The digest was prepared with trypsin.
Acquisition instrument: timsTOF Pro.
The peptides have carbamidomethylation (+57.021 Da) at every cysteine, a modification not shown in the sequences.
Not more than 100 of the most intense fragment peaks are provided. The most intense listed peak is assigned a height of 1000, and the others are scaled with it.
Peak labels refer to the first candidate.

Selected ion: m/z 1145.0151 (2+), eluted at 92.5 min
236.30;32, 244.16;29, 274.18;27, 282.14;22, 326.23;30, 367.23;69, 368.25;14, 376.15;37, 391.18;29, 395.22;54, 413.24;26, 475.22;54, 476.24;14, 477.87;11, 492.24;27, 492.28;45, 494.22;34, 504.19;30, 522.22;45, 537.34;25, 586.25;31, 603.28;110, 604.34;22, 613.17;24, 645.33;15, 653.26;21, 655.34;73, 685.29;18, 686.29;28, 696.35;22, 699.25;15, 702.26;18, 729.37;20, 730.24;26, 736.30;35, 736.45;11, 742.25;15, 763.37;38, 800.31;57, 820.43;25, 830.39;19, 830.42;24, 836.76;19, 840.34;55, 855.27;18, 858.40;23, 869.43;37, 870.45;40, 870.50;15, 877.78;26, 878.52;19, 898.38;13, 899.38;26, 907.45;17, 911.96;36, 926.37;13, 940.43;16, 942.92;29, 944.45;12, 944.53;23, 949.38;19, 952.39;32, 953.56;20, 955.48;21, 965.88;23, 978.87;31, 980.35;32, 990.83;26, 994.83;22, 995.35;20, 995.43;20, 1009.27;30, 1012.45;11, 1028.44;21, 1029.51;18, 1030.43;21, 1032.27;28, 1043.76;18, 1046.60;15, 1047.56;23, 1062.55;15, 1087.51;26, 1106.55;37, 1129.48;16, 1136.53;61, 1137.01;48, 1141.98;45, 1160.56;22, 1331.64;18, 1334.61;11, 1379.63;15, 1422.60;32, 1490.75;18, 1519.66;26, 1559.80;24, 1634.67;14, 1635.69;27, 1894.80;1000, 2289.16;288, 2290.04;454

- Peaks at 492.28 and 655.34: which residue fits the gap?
  Measured gap 163.06 versus residue mass 163.06: a match to tyrosine (Y).

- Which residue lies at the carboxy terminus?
  K, lysine.

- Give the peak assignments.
  y(15) = 1894.80 | int(PYDVQ) = 603.28 | b(6) = 655.34 | precursor-17^2 = 1136.53 | y(6) = 800.31 | b(5) = 492.28 | y(4) = 522.22 | int(PYD) = 376.15 | b(8) = 869.43 | y(3) = 391.18 | int(VQYT) = 492.24 | y(12) = 1519.66 | y(14)^2 = 899.38 | b(10) = 1160.56 | b(3) = 282.14 | y(8) = 1028.44 | y(16)-18^2 = 995.43 | y(5) = 685.29 | y(9) = 1129.48 | y(13) = 1634.67

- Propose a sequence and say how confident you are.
  - [-17.0265]-QIGIPYDVQYTDIDYMEDK - confident

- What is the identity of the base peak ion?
  m/z 1894.80 is identified as y(15), representing the last 15 residues (PYDVQYTDIDYMEDK), charge 1+.

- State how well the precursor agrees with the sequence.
  The calculated m/z equals 1145.0170; accordingly, the error equals -1.7 ppm.

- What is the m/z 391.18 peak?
  mz=391.18; ion=y(3); description=the last 3 residues (EDK), charge 1+

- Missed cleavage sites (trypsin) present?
  None were missed.